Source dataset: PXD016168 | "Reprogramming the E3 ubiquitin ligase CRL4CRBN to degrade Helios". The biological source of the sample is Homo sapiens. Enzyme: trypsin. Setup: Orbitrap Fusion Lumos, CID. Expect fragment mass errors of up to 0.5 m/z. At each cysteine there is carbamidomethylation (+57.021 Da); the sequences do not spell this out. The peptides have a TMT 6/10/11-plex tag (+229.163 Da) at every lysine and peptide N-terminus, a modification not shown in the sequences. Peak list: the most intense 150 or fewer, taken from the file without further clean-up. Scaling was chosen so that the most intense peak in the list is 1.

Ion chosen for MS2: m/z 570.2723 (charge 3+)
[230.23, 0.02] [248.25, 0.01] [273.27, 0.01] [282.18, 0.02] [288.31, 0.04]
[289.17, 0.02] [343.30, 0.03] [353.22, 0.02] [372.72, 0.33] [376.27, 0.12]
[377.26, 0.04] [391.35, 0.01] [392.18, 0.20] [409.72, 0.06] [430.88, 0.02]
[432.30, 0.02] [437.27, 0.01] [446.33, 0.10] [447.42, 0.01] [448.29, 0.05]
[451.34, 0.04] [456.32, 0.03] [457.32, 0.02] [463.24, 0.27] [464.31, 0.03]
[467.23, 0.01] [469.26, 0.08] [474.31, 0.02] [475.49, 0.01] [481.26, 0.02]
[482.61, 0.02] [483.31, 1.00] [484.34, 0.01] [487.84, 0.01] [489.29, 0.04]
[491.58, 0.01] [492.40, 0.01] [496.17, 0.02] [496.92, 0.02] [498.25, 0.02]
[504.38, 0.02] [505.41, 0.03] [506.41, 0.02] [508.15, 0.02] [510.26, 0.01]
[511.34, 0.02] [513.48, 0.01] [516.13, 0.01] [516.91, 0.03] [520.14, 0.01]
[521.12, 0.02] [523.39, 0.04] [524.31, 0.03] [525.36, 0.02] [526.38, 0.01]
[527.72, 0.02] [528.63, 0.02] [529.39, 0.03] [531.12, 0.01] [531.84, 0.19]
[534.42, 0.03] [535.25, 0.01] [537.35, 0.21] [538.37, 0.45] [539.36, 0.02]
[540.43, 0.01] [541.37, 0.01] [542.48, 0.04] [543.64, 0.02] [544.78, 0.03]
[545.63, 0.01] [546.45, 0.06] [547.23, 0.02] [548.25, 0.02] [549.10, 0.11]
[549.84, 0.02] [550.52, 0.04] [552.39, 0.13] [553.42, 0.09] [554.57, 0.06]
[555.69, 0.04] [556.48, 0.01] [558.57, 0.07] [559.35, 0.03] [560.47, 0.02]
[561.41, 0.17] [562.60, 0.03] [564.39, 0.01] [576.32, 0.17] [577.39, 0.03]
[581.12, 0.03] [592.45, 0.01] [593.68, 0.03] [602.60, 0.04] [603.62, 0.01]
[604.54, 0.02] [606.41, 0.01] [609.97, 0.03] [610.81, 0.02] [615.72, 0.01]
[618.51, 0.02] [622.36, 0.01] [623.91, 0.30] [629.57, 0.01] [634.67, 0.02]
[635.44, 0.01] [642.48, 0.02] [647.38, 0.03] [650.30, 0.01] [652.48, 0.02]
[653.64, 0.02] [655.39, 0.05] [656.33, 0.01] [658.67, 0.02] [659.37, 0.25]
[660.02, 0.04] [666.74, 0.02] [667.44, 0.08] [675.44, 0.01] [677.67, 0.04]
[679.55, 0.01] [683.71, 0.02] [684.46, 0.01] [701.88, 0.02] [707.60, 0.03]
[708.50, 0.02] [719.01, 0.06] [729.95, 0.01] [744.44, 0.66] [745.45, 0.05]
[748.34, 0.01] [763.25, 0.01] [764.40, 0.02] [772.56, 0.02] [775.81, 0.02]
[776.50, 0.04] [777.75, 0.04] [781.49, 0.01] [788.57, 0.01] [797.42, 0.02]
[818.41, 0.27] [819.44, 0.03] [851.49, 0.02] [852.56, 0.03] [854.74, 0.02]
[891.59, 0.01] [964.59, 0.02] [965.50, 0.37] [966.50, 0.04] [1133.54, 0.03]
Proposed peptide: FDYYM[Oxidation]PAIAGCR
Est. probability: 99%
Mods: oxidation on M5
Formula: C74[13C]4H114N17[15N]O21S2
Monoisotopic mass: 1707.7952 Da
Matched intensity: 51%
Bonds covered: 7 of 11
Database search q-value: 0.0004
Species: Homo sapiens
Neutral mass: 1707.795 Da
Fragment assignments:
- 372.72: y7++
- 392.18: y3
- 446.33: y8++
- 463.24: y4
- 474.31: b2-H2O
- 483.31: b5++
- 527.72: y9++
- 531.84: b6++
- 576.32: y5
- 577.39: y5 M+1
- 623.91: b8++
- 647.38: y6
- 655.39: b3
- 656.33: b3 M+1
- 659.37: b9++
- 744.44: y7
- 745.45: y7 M+1
- 818.41: b4
- 819.44: b4 M+1
- 965.50: b5
- 966.50: b5 M+1
- 1133.54: b7